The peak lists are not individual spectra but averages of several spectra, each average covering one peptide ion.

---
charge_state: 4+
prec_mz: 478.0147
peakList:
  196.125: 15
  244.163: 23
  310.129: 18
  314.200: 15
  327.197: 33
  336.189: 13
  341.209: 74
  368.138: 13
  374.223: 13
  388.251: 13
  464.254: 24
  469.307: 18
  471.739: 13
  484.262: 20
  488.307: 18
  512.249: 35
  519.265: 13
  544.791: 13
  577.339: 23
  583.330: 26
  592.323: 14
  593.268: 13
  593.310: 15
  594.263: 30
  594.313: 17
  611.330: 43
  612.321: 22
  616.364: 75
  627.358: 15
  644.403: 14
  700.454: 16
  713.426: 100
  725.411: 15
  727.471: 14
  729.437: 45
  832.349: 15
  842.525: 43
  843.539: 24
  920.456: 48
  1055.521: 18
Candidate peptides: {"LVNIHFPPDYPFKPPK": "almost certain"}
Modified residues: none
Backbone bonds with an ion: 9 of 15
Order taken from the database: L1-N3, I4-H5, P8-Y10, P15-K16
Fragment annotation: y2 244.163, b3 327.197, y3 341.209, int. VNIH 464.254, y4 469.307, int. NIHF 512.249, y9(2+) 544.791, b5 577.339, y10(2+) 593.310, y5 616.364, y6 713.426

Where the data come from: Species: Zea mays. Fragmentation technique: CID.